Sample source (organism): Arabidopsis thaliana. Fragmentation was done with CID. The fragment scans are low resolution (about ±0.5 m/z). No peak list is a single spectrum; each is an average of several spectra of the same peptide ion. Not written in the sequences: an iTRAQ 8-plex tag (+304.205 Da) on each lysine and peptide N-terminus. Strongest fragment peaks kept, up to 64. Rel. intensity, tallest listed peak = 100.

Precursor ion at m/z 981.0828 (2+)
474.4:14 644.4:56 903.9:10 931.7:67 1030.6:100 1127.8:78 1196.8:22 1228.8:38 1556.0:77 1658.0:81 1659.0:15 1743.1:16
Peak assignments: 474.4 -> y4; 644.4 -> y6; 931.7 -> b6; 1030.6 -> y10; 1127.8 -> b8-H2O; 1228.8 -> b9-H2O; 1556.0 -> y15
ID: TAVLIETLTALGAEVR
How sure: 0.90
Monoisotopic mass: 1960.1511 Da
Backbone bonds with an ion: 4 of 15
Order not fixed by the main ion series: A2-E6, T7-A10, L11-G12, A13-R16